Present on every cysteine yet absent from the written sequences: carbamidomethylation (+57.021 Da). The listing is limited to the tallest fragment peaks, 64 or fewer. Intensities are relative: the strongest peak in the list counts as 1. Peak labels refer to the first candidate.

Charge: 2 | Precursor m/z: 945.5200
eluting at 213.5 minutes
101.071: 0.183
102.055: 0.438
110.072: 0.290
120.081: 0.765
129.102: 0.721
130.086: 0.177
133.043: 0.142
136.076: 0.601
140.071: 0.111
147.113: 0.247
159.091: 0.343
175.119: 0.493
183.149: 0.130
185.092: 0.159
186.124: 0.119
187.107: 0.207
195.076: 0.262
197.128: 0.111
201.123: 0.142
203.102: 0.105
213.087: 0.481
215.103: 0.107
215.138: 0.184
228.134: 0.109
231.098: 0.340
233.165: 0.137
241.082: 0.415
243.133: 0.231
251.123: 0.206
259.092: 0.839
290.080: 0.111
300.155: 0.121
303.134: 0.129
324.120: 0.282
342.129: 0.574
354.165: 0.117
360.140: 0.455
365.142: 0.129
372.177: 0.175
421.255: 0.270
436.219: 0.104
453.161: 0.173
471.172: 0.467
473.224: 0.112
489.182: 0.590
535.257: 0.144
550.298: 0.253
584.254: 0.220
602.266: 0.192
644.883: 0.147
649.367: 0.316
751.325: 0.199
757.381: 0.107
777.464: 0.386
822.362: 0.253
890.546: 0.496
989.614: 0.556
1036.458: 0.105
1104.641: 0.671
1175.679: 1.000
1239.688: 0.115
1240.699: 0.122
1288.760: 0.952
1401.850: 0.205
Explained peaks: 175.119 (y1 +R); 421.255 (y3 +VF); 550.298 (y4 +E); 649.367 (y5 +V); 777.464 (y6 +K); 890.546 (y7 +L); 989.614 (y8 +V); 1104.641 (y9 +D); 1175.679 (y10 +A); 1288.760 (y11 +L); 644.883 (y11++); 1401.850 (y12 +I); 231.098 (b2 +ET); 360.140 (b3 +E); 489.182 (b4 +E); 602.266 (b5 +I); 213.087 (b2-H2O); 342.129 (b3-H2O); 471.172 (b4-H2O); 584.254 (b5-H2O); 102.055 (a1); 203.102 (a2); 187.107 (internal DV-CO); 215.103 (internal DV); 215.138 (internal EI-CO); 241.082 (internal EE-H2O); 243.133 (internal EI); 259.092 (internal EE); 300.155 (internal LAD); 354.165 (internal EEI-H2O); 372.177 (internal EEI); 473.224 (internal TEEI); 120.081 (Imm-F)
Proposed sequence: ETEEILADVLKVEVFR
Confidence in the match: 99%
Other possibilities: none found
Calculated monoisotopic mass: 1889.0146 Da
Species: Homo sapiens
Precursor neutral mass: 1889.025 Da
Order not fixed by the main ion series: E1-T2, V14-F15

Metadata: Species sampled: Homo sapiens. The proteins underwent trypsin digestion. These are HCD spectra.